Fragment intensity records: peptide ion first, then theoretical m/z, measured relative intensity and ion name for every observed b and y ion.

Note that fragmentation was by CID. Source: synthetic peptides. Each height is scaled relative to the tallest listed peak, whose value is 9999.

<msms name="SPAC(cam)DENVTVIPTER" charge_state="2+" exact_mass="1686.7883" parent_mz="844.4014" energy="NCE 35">
<Mz>256.129 304.162 405.209 408.235 416.160 502.262 531.187 579.312 615.346 660.229 714.414 716.840 752.359 774.272 800.885 815.462 873.341 914.531 974.388 1028.573 1073.457 1157.616 1186.541 1272.643 1283.594 1384.641 1432.674 1503.711 1513.684</Mz>
<h>40 52 113 4 118 9999 283 14 5473 271 859 53 38 208 220 3376 1229 590 327 637 2093 374 4687 578 86 29 264 138 124</h>
<annotation>"b3" "y2" "y3" "y7(2+)" "b4" "y4" "b5" "y10(2+)" "y5" "b6" "y6" "y12(2+)" "y13(2+)" "b7" "y14(2+)" "y7" "b8" "y8" "b9" "y9" "b10" "y10" "b11" "y11" "b12" "b13" "y12" "y13" "b14"</annotation>
</msms>

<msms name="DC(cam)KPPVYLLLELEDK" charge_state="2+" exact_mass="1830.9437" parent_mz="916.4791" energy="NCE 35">
<Mz>262.140 276.065 391.182 404.160 430.242 487.244 501.213 504.266 543.786 568.316 598.265 600.328 617.850 633.309 664.850 666.376 697.334 714.903 721.392 746.393 778.950 785.913 843.426 858.966 859.477 860.397 972.561 973.481 1086.565 1135.625 1199.649 1234.693 1328.692 1331.746 1428.798 1441.776 1556.893 1570.819 1685.845</Mz>
<h>53 399 64 239 4 30 135 276 24 9 20 56 8 233 47 51 120 3952 26 368 2009 80 108 7865 7865 500 389 268 155 676 194 99 212 1044 9999 104 138 230 199</h>
<annotation>"y2" "b2" "y3" "b3" "y7(2+)" "b8(2+)" "b4" "y4" "b9(2+)" "y9(2+)" "b5" "b10(2+)" "y10(2+)" "y5" "b11(2+)" "y11(2+)" "b6" "y12(2+)" "b12(2+)" "y6" "y13(2+)" "b13(2+)" "b14(2+)" "y14(2+)" "y7" "b7" "y8" "b8" "b9" "y9" "b10" "y10" "b11" "y11" "y12" "b12" "y13" "b13" "b14"</annotation>
</msms>

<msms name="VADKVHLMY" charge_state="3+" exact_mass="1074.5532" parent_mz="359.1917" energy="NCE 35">
<Mz>171.113 182.081 207.621 257.155 282.136 286.140 313.122 325.685 331.670 382.227 395.718 414.235 426.206 447.747 453.231 488.750 513.303 563.265 650.362 662.333 763.446 790.428 905.455</Mz>
<h>1278 4851 1 3 2 138 251 173 9 3161 146 46 85 7690 2350 9999 6 43 119 29 258 5 3</h>
<annotation>"b2" "y1" "b4(2+)" "b5(2+)" "y4(2+)" "b3" "y2" "b6(2+)" "y5(2+)" "b7(2+)" "y6(2+)" "b4" "y3" "b8(2+)" "y7(2+)" "y8(2+)" "b5" "y4" "b6" "y5" "b7" "y6" "y7"</annotation>
</msms>

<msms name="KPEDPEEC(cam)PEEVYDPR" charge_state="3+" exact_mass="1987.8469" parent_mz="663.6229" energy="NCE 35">
<Mz>194.103 226.155 272.172 325.169 355.198 387.199 389.690 413.185 454.211 470.225 493.200 502.738 541.727 550.262 567.277 582.753 606.248 647.274 649.330 670.769 696.320 711.796 720.303 760.322 778.373 801.835 825.362 859.349 882.357 907.416 930.883 985.393 1004.468 1082.446 1164.499 1211.489 1293.542 1340.531</Mz>
<h>5 57 3525 39 62 174 58 81 29 341 709 1188 257 1194 44 316 471 109 797 112 136 184 2247 167 498 493 496 9999 40 121 43 1053 696 59 20 77 33 61</h>
<annotation>"y3(2+)" "b2" "y2" "y5(2+)" "b3" "y3" "y6(2+)" "b7(2+)" "y7(2+)" "b4" "b8(2+)" "y8(2+)" "b9(2+)" "y4" "b5" "y9(2+)" "b10(2+)" "y10(2+)" "y5" "b11(2+)" "b6" "y11(2+)" "b12(2+)" "y12(2+)" "y6" "b13(2+)" "b7" "b14(2+)" "y14(2+)" "y7" "y15(2+)" "b8" "y8" "b9" "y9" "b10" "y10" "b11"</annotation>
</msms>

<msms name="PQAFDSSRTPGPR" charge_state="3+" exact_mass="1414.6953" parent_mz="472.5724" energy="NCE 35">
<Mz>165.100 175.119 213.627 226.119 264.150 272.172 297.156 329.193 342.201 385.717 426.246 429.233 444.224 445.212 486.746 495.736 527.294 544.262 559.251 560.281 572.773 595.799 646.283 659.829 683.395 733.315 770.427 857.459 889.416 972.486 1144.538</Mz>
<h>4 49 70 1374 11 46 444 38 46 27 235 3034 316 240 460 62 113 22 1032 1733 62 9999 34 2673 11 14 3 11 11 5 2</h>
<annotation>"y3(2+)" "y1" "y4(2+)" "b2" "y5(2+)" "y2" "b3" "y3" "y6(2+)" "y7(2+)" "y4" "y8(2+)" "b4" "b8(2+)" "y9(2+)" "b9(2+)" "y5" "b10(2+)" "b5" "y10(2+)" "b11(2+)" "y11(2+)" "b6" "y12(2+)" "y6" "b7" "y7" "y8" "b8" "y9" "b11"</annotation>
</msms>

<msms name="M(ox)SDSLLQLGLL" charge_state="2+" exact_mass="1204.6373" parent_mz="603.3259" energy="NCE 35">
<Mz>235.075 245.186 302.207 350.102 415.292 437.134 543.350 550.218 656.434 663.302 791.360 856.550 904.444 961.466 971.577 1058.609 1074.550</Mz>
<h>520 2949 2839 265 7636 749 9999 2923 3999 9218 5683 232 3919 5931 487 175 3769</h>
<annotation>"b2" "y2" "y3" "b3" "y4" "b4" "y5" "b5" "y6" "b6" "b7" "y8" "b8" "b9" "y9" "y10" "b10"</annotation>
</msms>